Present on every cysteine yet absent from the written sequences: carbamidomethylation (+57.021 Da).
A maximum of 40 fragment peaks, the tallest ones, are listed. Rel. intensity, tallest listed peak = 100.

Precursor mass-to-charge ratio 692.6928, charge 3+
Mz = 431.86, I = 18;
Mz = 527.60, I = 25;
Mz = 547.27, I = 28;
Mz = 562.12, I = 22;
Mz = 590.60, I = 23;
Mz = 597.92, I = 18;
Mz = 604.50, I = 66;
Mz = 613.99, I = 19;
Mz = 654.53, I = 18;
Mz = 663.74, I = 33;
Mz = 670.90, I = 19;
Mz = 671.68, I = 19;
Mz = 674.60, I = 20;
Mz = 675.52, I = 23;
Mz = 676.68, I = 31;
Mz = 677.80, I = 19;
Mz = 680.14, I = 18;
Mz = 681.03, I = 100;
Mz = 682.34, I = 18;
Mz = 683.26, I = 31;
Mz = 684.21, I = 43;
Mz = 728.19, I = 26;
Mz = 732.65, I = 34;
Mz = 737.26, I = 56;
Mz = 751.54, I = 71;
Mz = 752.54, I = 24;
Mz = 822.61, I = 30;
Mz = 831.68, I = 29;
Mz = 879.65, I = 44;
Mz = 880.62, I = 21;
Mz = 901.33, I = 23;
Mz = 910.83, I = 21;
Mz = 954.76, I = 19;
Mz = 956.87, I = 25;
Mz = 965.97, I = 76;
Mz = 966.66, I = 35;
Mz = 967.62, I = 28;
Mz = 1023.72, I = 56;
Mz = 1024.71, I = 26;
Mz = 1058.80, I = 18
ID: EKPVTGTAVAVGSGAFGEDGVK, probability 0.99
PTMs: none; Calculated mass: 2075.0535 Da; Precursor mass error: +1.5 ppm; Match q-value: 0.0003
Assigned peaks:
527.60	b_11^2
562.12	y_12^2
590.60	b_13-H2O^2
604.50	y_6
654.53	b_15-H2O^2
663.74	b_15^2
728.19	b_16-H2O^2
737.26	b_16^2
751.54	y_7
752.54	y_7+i
822.61	y_8
879.65	y_9
880.62	y_9+i
901.33	y_20-H2O^2
954.76	b_10
956.87	b_21-H2O^2
965.97	b_21^2
966.66	y_10
1023.72	y_11
1024.71	y_11+i

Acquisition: Organism of origin: Selaginella moellendorffii. For digestion, trypsin was used. The experiment used Orbitrap Fusion Lumos as its mass spectrometer. Fragment m/z values are accurate only to about 0.5.